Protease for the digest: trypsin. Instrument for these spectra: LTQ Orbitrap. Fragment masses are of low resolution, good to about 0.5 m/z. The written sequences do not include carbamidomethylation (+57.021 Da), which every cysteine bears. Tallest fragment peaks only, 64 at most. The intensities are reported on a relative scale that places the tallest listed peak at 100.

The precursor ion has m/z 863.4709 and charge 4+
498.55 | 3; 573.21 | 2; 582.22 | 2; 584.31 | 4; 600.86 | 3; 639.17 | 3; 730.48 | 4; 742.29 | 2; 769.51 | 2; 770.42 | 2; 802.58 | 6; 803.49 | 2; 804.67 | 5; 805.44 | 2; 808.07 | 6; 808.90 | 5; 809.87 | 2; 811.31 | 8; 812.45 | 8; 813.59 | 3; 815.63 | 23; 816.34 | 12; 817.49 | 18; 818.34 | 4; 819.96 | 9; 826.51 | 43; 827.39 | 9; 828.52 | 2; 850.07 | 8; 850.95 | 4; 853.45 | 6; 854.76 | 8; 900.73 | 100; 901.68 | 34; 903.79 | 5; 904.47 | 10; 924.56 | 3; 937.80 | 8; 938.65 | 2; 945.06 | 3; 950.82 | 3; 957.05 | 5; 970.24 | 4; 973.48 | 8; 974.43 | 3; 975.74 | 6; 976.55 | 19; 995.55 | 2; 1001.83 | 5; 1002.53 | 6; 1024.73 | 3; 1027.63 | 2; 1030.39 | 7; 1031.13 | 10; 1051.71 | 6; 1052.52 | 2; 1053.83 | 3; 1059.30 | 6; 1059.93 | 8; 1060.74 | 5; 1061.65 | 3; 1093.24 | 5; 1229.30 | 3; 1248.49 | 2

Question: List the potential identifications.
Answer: SSTSYDTPIANTATKIPVPLREIPQSVNVVPR (near certain)

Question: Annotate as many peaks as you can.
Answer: [(584.31, "y5+"), (742.29, "b7+"), (817.49, "b16-H2O++"), (826.51, "b16++"), (900.73, "y16++"), (937.80, "y26+++"), (995.55, "y9+")]

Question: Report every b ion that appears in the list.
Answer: b7 and b16.

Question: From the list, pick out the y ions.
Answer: y5, y9, y16 and y26.

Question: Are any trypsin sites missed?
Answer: 2 missed, following K15 and R21.